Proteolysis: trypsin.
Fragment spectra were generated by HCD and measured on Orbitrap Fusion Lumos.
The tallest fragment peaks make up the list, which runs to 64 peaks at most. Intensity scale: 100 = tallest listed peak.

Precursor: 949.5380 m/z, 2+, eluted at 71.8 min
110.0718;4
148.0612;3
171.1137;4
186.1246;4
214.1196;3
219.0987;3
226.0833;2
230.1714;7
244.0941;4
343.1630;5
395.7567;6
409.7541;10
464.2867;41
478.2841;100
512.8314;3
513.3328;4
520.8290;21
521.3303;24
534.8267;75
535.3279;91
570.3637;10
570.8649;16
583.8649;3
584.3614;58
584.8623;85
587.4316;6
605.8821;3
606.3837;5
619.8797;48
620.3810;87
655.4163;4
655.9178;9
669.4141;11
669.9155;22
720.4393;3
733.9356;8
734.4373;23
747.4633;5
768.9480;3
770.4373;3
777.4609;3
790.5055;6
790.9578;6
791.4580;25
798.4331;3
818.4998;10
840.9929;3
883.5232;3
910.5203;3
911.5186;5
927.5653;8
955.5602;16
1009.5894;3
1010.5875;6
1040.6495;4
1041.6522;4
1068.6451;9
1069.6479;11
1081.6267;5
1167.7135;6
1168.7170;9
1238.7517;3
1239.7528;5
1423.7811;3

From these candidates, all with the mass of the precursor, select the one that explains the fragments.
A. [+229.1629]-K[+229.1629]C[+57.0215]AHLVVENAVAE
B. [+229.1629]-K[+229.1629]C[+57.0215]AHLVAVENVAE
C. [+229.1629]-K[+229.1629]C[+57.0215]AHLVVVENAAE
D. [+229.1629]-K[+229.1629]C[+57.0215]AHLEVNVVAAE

[+229.1629]-K[+229.1629]C[+57.0215]AHLVAVENVAE, listed as B. Looking at matched b and y ions, we get 10 for A, 14 for B, 9 for C and 7 for D.

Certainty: near certain
Marked peaks: 584.8623 = b6++ isotope, 584.3614 = b6++, 619.8797 = b7++, 955.5602 = b4+, 1069.6479 = b5+ isotope, 669.4141 = b8++, 818.4998 = b3+, 1068.6451 = b5+, 733.9356 = b9++, 927.5653 = a4+, 230.1714 = tag ion, 587.4316 = b1+, 790.9578 = b10++, 1167.7135 = b6+, 790.5055 = a3+, 343.1630 = internal VEN, 747.4633 = b2+, 1041.6522 = a5+ isotope, 110.0718 = H immonium, 1040.6495 = a5+, 1238.7517 = b7+, 219.0987 = y2+, 148.0612 = y1+